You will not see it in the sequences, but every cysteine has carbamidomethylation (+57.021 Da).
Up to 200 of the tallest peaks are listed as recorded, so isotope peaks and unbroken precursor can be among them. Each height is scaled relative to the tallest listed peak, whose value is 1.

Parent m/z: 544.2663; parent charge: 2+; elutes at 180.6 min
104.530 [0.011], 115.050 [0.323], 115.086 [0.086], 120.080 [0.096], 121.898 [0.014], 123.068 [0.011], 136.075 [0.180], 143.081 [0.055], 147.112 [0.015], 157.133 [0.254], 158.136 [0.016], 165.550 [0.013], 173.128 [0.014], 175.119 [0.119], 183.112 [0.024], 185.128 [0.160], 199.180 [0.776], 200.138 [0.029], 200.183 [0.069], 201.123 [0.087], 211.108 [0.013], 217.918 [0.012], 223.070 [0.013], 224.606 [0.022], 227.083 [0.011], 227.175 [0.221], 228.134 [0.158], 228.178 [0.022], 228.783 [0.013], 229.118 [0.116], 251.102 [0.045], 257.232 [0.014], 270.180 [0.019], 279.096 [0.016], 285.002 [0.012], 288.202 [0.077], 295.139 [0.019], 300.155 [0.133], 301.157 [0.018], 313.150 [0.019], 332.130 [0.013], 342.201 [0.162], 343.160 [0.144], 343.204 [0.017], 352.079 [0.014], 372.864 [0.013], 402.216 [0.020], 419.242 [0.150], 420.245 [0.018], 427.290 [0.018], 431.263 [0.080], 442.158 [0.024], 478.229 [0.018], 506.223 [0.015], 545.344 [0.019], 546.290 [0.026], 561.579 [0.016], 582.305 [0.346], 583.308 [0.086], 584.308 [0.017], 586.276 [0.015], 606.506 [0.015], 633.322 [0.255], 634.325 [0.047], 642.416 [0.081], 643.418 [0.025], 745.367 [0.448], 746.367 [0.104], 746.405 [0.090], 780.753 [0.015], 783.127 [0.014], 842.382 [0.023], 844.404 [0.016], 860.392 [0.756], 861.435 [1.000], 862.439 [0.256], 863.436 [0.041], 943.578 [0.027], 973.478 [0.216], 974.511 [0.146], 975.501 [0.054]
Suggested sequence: (+43.01)-ALDYYMLR (very high)
Modified residues: carbamylation on the N-terminus
Calculated monoisotopic mass: 1086.5168 Da
Intensity explained: 43%
Backbone bonds with an ion: 7 of 7
Species: Homo sapiens
Fragment ions: y6 = 860.392, y5 = 745.367, y4 = 582.305, b1 = 115.050, y7 = 973.478, imm Y = 136.075, b2 = 228.134, y3 = 419.242, b3 = 343.160, y1 = 175.119, int. LD = 229.118, y5 13C = 746.367, int. LD-CO = 201.123, y4 13C = 583.308, y2 = 288.202, int. DY-CO = 251.102, a2 = 200.138, int. DYY = 442.158, y6-H2O = 842.382, y3-NH3 = 402.216, y3 13C = 420.245, a4 = 478.229, y4 13C2 = 584.308, int. DY = 279.096, b4 = 506.223

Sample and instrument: Sample organism: Homo sapiens. Protein cleavage by trypsin. Which fragmentation method? HCD.